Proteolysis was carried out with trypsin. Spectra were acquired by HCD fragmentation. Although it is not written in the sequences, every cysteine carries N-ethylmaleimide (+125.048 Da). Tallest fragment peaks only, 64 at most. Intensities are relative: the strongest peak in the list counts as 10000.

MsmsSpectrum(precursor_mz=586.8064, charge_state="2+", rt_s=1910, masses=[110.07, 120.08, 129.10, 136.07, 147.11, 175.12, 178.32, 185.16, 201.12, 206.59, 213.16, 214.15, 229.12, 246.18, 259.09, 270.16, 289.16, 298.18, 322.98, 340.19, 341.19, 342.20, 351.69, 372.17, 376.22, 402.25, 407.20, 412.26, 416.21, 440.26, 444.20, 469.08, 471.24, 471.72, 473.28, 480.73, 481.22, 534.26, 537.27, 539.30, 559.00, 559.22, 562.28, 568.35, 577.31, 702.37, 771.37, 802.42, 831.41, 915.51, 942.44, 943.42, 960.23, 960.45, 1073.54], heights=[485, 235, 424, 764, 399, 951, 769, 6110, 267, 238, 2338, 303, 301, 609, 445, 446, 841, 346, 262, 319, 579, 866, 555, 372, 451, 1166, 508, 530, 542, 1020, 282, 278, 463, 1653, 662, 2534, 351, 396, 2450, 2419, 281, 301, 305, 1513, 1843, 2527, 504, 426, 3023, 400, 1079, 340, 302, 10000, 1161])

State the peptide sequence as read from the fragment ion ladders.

At charge 2+, a precursor m/z of 586.8064 gives a neutral mass of 1171.598 Da.

y ions in order from the C-terminus, measured from water plus a proton (19.018):
y1 175.12: +156.10 = R
y2 289.16: +114.04 = N
y3 402.25: +113.09 = L/I
y4 539.30: +137.05 = H
y5 702.37: +163.07 = Y
y6 831.41: +129.04 = E
y7 960.45: +129.04 = E
y8 1073.54: +113.09 = L/I
End of the y ladder to MH+: 99.07 = V

b series, read from the N-terminus, starting from a proton (1.007):
b2 213.16: +212.15 = a gap that could be L/I + V
b3 342.20: +129.04 = E
b4 471.24: +129.04 = E
b6 771.37: +300.13 = a gap that could be H + Y, or N + W
From the final b ion to the full peptide (MH+, water subtracted): 383.22 = residues left unassigned

So the match is VIEEYHLNR, and its mass works out to 1171.599 Da. The steps do not tell L from I, so the letters chosen there are not shown by the ladders.

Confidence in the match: 99%
Explained peaks: 110.07 is imm H; 136.07 is imm Y; 175.12 is y1; 185.16 is a2; 213.16 is b2; 259.09 is int EE; 270.16 is y4²⁺; 289.16 is y2; 342.20 is b3; 351.69 is y5²⁺; 372.17 is int IEE; 402.25 is y3; 407.20 is y6-H2O²⁺; 416.21 is y6²⁺; 471.24 is b4; 471.72 is y7-H2O²⁺; 480.73 is y7²⁺; 537.27 is y8²⁺; 539.30 is y4; 702.37 is y5; 771.37 is b6; 831.41 is y6; 942.44 is y7-H2O; 943.42 is y7-NH3; 960.45 is y7; 1073.54 is y8